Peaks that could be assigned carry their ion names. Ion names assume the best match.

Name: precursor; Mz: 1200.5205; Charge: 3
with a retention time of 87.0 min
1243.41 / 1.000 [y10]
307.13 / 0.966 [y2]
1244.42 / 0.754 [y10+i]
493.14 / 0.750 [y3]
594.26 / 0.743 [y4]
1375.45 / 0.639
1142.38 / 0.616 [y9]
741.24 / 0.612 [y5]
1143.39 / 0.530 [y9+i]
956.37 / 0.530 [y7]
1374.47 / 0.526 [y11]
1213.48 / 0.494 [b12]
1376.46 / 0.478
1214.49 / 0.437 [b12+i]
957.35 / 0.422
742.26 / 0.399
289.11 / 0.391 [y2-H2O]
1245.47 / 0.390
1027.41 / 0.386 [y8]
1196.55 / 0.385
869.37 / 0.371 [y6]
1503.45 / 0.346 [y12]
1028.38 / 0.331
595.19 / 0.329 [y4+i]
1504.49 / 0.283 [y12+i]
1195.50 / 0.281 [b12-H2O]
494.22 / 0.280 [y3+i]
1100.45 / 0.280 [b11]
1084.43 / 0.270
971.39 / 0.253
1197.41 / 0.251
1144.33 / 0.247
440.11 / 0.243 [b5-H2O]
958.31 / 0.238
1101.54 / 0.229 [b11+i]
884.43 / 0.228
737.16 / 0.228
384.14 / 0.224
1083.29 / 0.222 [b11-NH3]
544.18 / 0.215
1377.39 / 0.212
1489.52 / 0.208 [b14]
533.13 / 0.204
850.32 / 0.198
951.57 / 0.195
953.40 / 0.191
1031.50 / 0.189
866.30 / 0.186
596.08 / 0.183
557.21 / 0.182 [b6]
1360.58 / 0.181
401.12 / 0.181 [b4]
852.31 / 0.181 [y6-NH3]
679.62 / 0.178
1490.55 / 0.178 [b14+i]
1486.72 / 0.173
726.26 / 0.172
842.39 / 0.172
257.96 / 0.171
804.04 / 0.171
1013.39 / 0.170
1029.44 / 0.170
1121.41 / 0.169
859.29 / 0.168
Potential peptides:
1) EISAGVDEQGNIYLGFDC(+57.02)QEMTDASQFTWC(+57.02)K	very high, 99%
Modifications: carbamidomethylation on C18 and carbamidomethylation on C30; Elemental formula: C154H227N39O55S3; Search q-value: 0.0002; Source protein: Myomesin-2 (MYOM2, P54296); Residues: 915-945; Organism: Homo sapiens; Neutral mass: 3598.540 Da; Stretches of unproven order: E1-A4, G5-V6, D7-N11, Y13-L14, G15-Q19, C30-K31

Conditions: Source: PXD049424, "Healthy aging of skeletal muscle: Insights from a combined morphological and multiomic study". Source species: Homo sapiens. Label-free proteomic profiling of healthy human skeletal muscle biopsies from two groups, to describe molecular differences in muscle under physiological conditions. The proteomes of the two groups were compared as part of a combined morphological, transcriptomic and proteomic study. Conditions of this sample: material: skeletal muscle biopsy; clinical group: healthy (no neuromuscular disorder); extract: whole tissue protein lysate, tryptic digest. Digestion enzyme: trypsin. MS instrument: Orbitrap Fusion Lumos | fragmentation: HCD. Low-resolution MS/MS; allow 0.5 m/z on fragment masses.